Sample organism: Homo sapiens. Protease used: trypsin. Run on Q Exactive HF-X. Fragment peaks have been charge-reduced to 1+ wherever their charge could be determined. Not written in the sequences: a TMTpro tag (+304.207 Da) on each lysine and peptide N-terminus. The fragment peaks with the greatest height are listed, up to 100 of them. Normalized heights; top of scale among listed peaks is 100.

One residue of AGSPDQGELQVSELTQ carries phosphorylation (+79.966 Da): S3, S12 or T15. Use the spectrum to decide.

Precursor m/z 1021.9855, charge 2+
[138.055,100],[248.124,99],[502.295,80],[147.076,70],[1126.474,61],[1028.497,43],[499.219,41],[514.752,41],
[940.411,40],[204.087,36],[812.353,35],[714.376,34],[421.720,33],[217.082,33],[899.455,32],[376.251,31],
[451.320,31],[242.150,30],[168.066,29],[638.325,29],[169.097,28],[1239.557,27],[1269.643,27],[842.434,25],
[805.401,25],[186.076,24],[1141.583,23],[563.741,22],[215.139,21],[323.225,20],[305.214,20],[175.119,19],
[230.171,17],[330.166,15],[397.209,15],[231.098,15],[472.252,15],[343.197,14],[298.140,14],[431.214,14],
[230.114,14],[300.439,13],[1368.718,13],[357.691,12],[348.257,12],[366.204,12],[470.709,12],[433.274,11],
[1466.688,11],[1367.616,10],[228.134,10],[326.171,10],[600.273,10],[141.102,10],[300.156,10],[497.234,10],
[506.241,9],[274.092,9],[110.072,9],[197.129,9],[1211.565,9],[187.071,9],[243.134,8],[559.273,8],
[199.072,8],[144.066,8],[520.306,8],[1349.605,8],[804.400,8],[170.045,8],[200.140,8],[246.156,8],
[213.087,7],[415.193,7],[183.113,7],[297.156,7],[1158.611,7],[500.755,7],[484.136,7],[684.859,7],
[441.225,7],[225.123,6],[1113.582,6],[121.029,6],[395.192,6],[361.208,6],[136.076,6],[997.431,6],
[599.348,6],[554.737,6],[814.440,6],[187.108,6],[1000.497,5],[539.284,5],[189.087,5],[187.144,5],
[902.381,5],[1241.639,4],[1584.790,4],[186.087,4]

Compatible with b5 at 812.353, b6 at 940.411 and b8 at 1126.474: S3. Not compatible: S12. Supporting ion data: y2 at 248.124, b6 at 940.411 and b8 at 1126.474. Fit: S3, not T15. S3 is the site: AGS[Phospho]PDQGELQVSELTQ.

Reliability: 0.99
Interpreted peaks:
248.124: y2
502.295: b3-H3PO4
147.076: y1
1126.474: b8
1028.497: b8-H3PO4
940.411: b6
812.353: b5
714.376: b5-H3PO4
217.082: internal-SE
899.455: b7-H3PO4
376.251: b1
242.150: internal-LQ
169.097: internal-VS-H2O
1239.557: b9
1269.643: b10-H3PO4
842.434: b6-H3PO4
1141.583: b9-H3PO4
215.139: internal-LT
305.214: intact tag
330.166: internal-SEL
231.098: y2-NH3
343.197: y3-H2O
431.214: internal-SELT
230.114: y2-H2O
1368.718: b11-H3PO4
348.257: a1
433.274: b2
1466.688: b11
1367.616: b10
228.134: internal-QV
600.273: b3
300.156: internal-GEL
197.129: internal-LT-H2O
1211.565: a9
187.071: internal-GE
243.134: internal-EL
559.273: y5-H2O
199.072: internal-SE-H2O
1349.605: b10-H2O
200.140: internal-QV-CO
213.087: internal-PD
225.123: internal-EL-H2O
361.208: y3
997.431: b7
599.348: b4-H3PO4
187.108: internal-VS
189.087: internal-SE-CO
187.144: internal-LT-CO
1584.790: b13-H3PO4
186.087: internal-QG